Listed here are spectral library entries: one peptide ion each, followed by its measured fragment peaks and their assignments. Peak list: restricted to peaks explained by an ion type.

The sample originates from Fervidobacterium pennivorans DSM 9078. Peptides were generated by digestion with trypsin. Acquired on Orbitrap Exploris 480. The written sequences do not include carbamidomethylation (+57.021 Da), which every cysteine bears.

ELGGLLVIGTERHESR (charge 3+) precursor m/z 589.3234
175.1189 25 y1
185.1648 21 int. LV-CO
213.1598 15 int. LV
215.1389 60 a2
225.1232 15 b2-H2O
228.1339 10 int. LGG
243.1338 11 b2
262.1509 26 y2
339.1658 23 b4-H2O
452.2482 13 b5-H2O
486.2341 16 y8^2+
542.7776 37 y9^2+
592.3129 58 y10^2+
648.8531 80 y11^2+
705.3954 13 y12^2+
733.9058 13 y13^2+
734.4020 14 y13^2+ iso1
762.4183 100 y14^2+
954.4380 10 y8-NH3
Conf.: 0.99

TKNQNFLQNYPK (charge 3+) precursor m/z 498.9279
120.0808 51 imm(F)
129.1022 51 y1-H2O
130.0863 12 y1-NH3
136.0756 100 imm(Y)
147.1128 22 y1
243.1085 14 int. NQ
244.1656 32 y2
521.2686 10 y4
569.2689 6 b5-NH3
586.2958 7 b5
632.3063 16 y5-NH3
649.3320 21 y5
762.4149 15 y6
Conf.: 0.99